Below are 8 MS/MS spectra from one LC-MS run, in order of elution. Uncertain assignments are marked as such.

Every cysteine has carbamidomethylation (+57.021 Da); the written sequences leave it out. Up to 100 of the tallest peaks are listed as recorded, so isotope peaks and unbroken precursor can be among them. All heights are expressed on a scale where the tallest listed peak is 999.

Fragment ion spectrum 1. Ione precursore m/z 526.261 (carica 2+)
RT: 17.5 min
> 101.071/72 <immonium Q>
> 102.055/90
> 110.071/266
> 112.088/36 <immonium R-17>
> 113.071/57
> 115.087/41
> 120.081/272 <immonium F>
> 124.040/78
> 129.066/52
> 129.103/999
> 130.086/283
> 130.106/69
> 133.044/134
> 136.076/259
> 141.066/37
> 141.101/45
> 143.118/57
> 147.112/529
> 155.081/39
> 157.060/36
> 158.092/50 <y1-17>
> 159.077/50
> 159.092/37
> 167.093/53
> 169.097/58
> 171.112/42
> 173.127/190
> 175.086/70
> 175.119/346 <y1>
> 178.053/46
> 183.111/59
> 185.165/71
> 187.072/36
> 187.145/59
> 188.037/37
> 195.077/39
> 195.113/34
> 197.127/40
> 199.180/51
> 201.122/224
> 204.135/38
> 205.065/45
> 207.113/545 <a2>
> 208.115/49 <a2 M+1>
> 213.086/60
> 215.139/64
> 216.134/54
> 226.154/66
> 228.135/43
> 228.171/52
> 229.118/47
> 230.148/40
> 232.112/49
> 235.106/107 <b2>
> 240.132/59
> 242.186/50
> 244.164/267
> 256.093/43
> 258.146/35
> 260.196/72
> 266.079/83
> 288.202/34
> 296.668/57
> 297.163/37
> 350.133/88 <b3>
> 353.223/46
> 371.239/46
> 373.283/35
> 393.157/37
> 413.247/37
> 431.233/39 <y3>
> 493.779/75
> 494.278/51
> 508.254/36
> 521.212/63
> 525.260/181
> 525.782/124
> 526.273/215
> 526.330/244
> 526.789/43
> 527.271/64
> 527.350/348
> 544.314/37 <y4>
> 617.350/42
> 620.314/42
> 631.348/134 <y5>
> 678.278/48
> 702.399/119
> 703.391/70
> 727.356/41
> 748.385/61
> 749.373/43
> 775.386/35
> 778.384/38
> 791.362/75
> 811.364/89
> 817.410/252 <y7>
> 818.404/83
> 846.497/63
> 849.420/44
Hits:
1. SFDASLQQR, 99%
Mods: none; Monoisotopic mass: 1050.5094 Da; Order not fixed by the main ion series: S1-F2

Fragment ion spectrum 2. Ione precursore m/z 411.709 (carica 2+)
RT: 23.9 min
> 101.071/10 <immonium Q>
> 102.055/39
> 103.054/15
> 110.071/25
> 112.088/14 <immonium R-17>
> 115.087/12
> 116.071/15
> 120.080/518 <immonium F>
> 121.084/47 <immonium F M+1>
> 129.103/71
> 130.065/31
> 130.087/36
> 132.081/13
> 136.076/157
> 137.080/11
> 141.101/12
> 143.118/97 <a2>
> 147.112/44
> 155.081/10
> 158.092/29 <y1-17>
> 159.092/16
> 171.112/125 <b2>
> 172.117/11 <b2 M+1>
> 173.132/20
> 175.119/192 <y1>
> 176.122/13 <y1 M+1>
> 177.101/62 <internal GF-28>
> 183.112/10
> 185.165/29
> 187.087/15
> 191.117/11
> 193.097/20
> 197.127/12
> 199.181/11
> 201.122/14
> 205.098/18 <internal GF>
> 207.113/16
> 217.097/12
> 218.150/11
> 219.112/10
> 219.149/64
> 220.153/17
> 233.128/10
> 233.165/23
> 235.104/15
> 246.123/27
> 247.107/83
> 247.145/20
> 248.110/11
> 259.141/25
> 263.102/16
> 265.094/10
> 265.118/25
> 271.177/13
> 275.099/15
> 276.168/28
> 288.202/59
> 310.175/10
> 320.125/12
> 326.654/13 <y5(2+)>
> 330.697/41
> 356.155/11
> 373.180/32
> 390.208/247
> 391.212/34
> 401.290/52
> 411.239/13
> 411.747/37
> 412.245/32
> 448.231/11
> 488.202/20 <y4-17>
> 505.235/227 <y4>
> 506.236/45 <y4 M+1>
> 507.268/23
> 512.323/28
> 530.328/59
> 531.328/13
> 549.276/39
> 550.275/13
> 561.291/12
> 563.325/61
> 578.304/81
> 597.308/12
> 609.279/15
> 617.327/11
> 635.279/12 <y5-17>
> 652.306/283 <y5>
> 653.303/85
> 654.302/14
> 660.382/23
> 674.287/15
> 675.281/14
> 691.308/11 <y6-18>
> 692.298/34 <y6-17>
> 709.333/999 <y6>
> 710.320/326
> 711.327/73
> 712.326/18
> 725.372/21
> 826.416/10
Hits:
1. LGFQDSR, 65%
2. LGFDQSR, 20%
The order of two neighbouring residues is in doubt.

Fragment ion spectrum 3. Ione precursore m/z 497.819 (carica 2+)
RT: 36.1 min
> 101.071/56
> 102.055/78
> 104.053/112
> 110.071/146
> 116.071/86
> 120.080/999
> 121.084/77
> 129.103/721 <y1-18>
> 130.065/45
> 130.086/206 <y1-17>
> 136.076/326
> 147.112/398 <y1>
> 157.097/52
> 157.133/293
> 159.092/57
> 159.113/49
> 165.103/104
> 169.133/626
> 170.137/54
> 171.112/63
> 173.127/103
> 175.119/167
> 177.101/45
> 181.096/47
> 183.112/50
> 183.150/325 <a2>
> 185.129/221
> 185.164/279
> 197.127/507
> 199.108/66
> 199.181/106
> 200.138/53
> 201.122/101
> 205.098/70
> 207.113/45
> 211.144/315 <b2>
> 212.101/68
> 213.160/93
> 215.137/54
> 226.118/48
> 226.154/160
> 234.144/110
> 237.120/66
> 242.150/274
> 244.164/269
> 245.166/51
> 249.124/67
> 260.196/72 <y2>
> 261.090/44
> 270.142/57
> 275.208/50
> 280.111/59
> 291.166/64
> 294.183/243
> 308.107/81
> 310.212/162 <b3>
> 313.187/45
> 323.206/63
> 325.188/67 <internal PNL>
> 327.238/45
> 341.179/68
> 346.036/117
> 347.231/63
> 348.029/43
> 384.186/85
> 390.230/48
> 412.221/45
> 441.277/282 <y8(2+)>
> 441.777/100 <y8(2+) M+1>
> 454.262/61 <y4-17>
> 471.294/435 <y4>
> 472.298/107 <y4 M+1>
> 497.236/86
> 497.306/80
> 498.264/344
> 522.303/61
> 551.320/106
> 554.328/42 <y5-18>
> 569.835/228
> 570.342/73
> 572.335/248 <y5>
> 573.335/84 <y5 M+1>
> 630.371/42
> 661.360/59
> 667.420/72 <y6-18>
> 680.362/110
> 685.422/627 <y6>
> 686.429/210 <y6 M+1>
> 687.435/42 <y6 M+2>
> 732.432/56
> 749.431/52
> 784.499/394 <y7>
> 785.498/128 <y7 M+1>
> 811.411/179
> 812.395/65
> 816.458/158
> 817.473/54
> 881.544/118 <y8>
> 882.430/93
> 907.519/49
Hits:
1. LPVLTPNLK, 99%
Mods: none; Monoisotopic mass: 993.6223 Da; Order not fixed by the main ion series: P6-N7

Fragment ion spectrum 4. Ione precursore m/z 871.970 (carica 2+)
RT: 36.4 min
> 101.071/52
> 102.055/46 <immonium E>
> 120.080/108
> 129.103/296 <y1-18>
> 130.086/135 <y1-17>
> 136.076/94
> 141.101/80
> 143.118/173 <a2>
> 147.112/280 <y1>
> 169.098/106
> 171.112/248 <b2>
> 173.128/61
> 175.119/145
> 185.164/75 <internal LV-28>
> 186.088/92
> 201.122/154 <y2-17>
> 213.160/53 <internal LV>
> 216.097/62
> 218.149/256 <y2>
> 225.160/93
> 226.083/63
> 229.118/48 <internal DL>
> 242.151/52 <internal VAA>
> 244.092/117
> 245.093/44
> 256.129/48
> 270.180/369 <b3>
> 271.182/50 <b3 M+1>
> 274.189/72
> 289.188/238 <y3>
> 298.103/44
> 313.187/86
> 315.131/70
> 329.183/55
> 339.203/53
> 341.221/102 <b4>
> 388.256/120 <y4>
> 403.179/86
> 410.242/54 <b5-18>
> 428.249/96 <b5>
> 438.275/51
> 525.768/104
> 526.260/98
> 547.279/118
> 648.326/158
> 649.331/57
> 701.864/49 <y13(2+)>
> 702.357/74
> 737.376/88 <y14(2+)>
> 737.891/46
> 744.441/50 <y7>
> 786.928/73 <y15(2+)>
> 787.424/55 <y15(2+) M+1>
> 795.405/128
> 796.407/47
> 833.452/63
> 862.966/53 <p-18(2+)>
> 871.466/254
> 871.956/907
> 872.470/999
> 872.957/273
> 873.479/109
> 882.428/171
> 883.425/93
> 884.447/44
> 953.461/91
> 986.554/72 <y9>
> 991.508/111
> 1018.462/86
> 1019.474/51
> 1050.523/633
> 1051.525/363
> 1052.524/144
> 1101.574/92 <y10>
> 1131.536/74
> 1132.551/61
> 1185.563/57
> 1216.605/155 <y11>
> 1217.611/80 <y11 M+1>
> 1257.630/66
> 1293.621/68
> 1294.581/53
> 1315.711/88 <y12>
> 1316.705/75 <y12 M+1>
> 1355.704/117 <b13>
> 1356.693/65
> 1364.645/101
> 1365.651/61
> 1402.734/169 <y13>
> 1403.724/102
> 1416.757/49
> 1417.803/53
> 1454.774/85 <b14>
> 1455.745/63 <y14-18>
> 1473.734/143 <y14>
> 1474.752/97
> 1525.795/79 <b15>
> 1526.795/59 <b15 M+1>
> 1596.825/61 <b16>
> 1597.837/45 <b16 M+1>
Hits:
1. GLVASVDDLERAEVAAK, 99%
Mods: none; Monoisotopic mass: 1741.9210 Da; Order not fixed by the main ion series: G1-L2, L9-E10, R11-E13

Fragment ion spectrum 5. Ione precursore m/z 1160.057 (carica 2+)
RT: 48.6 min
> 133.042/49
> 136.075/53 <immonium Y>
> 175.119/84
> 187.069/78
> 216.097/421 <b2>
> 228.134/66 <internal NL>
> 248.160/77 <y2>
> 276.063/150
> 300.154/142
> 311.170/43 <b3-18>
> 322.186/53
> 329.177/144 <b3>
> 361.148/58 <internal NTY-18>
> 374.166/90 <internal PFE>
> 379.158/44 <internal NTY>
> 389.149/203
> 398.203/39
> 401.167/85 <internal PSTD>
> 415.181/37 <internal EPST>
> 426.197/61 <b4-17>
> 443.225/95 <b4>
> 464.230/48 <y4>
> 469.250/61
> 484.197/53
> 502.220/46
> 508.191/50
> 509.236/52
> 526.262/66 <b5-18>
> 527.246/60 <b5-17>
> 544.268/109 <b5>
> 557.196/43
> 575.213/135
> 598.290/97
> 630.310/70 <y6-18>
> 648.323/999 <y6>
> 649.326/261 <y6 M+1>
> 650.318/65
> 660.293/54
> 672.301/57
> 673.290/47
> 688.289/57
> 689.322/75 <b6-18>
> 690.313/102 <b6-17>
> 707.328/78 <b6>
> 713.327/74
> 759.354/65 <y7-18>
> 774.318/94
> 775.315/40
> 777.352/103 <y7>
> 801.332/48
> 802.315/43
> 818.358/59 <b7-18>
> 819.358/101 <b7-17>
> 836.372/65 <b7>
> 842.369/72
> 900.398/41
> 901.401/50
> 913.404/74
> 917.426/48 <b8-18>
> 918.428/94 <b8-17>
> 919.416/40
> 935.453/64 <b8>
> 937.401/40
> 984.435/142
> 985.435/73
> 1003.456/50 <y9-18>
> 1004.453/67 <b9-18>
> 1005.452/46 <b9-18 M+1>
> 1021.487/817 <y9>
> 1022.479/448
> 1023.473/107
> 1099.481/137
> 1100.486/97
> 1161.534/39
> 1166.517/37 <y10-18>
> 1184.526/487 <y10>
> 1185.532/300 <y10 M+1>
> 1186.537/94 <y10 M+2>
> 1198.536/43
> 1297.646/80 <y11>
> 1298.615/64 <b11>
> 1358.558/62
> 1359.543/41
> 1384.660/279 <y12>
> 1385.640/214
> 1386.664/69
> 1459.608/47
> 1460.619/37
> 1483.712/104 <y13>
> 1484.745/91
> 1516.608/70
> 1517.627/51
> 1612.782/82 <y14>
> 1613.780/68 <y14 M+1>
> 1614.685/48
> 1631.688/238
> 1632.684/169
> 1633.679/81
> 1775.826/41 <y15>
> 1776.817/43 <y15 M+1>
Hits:
1. TNLNTYEVSIYPFEPSTDTK, 99%
Mods: none; Monoisotopic mass: 2318.0954 Da; Source protein: Jacalin-related lectin 34 (JAL34, O04310); Order not fixed by the main ion series: T1-N2, P12-F13, P15-S16, T17-D18, T19-K20

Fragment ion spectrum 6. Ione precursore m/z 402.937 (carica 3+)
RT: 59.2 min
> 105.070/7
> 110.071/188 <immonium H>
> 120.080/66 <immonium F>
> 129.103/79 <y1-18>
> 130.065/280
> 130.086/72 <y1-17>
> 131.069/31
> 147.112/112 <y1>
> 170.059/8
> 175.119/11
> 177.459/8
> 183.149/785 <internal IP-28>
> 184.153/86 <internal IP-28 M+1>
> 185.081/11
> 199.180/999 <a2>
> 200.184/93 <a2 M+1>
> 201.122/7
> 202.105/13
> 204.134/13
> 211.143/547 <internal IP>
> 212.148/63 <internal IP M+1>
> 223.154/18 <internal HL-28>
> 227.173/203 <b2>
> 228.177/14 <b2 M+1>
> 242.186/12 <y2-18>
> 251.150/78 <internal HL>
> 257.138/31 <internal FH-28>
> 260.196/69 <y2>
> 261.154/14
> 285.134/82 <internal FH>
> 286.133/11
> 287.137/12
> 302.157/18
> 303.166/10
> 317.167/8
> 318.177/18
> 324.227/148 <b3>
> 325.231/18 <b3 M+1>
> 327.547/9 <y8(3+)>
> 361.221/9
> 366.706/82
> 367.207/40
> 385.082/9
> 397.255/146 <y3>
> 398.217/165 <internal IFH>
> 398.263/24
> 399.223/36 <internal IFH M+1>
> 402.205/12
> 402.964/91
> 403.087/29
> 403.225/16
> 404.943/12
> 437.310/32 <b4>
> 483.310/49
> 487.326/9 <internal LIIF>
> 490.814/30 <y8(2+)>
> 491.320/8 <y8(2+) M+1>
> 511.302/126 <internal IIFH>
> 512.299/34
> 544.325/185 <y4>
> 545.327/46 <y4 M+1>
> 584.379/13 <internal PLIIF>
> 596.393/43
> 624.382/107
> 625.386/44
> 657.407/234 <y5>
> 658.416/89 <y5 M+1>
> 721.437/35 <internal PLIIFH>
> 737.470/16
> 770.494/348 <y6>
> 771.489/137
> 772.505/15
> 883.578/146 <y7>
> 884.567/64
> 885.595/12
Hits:
1. IIPLIIFHLK, 99%
Mods: none; Monoisotopic mass: 1205.7900 Da; Order not fixed by the main ion series: none

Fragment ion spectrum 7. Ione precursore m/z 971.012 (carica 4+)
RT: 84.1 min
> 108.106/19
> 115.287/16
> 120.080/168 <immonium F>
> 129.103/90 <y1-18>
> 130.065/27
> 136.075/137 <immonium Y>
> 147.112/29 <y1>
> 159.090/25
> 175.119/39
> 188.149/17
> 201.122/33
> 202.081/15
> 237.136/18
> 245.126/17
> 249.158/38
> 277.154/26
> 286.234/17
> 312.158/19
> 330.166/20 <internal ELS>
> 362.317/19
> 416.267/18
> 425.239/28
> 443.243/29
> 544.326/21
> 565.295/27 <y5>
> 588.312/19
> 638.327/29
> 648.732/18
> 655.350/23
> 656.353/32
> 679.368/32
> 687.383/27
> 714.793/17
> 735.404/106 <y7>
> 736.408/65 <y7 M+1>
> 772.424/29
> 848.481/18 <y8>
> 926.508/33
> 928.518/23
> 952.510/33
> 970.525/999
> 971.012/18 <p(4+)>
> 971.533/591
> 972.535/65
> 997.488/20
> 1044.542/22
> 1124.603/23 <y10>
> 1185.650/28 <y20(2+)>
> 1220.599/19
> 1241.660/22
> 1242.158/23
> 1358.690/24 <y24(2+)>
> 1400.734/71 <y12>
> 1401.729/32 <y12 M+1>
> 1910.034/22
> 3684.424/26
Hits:
1. VIKPDADAQNIASSTEREELSLIYIEFLGIFGDVK, 60%

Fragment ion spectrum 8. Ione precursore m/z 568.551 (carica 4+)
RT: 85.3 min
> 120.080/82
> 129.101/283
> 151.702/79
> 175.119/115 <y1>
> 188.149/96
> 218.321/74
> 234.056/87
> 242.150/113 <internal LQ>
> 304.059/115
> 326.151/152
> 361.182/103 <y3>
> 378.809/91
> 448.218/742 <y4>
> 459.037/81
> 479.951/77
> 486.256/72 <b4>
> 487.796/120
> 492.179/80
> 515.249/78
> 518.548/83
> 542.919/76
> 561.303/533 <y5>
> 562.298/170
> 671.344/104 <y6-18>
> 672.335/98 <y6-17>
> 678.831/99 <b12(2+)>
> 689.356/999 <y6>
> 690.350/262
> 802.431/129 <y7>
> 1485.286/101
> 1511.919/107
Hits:
1. KEEVKVEVEDGNILQISGER, 90%
Mods: none; Monoisotopic mass: 2270.1754 Da; Order not fixed by the main ion series: K1-V4, K5-N12, G18-E19

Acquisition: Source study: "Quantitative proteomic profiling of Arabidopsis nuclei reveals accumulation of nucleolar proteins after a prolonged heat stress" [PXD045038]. The specimen is from Arabidopsis thaliana. The sample: strain: Col-0; material: seedling nuclei; time: 15-day-old seedlings; medium: MS medium with 1% sucrose; extract: nuclear protein extract. The digesting enzyme was trypsin. The instrument in this experiment was Q Exactive Plus.